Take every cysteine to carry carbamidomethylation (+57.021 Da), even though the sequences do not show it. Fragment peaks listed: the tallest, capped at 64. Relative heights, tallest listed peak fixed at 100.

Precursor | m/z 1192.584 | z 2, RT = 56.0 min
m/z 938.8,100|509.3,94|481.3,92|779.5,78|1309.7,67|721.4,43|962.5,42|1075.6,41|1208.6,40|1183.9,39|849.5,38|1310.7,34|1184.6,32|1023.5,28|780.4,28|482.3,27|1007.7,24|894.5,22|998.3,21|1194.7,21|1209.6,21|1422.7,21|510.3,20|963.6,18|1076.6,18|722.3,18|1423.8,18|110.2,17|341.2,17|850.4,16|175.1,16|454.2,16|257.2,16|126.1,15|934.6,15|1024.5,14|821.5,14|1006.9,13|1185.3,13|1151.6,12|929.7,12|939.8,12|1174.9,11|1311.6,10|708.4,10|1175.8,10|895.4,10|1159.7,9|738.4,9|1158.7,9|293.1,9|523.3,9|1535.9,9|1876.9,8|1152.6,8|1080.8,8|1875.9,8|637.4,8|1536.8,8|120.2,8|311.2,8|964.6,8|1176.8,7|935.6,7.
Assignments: 175.1 (y_1); 523.3 (y_4); 637.4 (y_5); 708.4 (y_6); 779.5 (y_7); 894.5 (y_8); 1023.5 (y_9); 1151.6 (y_10); 1208.6 (y_11); 1309.7 (y_12); 1422.7 (y_13); 1535.9 (y_14); 1875.9 (y_17); 938.8 (y_17++); 1006.9 (y_18++); 1080.8 (y_19++); 509.3 (b_4); 721.4 (b_6); 849.5 (b_7); 962.5 (b_8); 1075.6 (b_9); 929.7 (y_17-H2O++); 1158.7 (b_10-H2O); 1159.7 (b_10-NH3); 481.3 (a_4); 821.5 (a_7); 934.6 (a_8); 1183.9 (precursor-H2O++); 110.2 (imm. H); 120.2 (imm. F); 510.3 (b_4 13C); 722.3 (b_6 13C); 780.4 (y_7 13C); 850.4 (b_7 13C); 895.4 (y_8 13C); 963.6 (b_8 13C); 1024.5 (y_9 13C); 1076.6 (b_9 13C); 1152.6 (y_10 13C); 1209.6 (y_11 13C); 1310.7 (y_12 13C); 1423.8 (y_13 13C); 1536.8 (y_14 13C); 1876.9 (y_17 13C)
Interpretation: (pyro)-QLFHPDQLITGKEDAANNYAR
Est. probability: 50%
Also possible: (pyro)-QLFHPDQLLTGKEDAANNYAR [50%]
Measured neutral mass: 2383.153 Da

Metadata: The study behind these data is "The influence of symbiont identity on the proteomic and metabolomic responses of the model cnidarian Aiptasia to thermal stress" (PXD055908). Sampled organism(s): Exaiptasia diaphana. Experimental condition: material: host tissue fraction (symbionts removed). Proteins were cut into peptides with trypsin. Spectra from Orbitrap Fusion Lumos, fragmentation method HCD. Fragment tolerance: 0.5 m/z.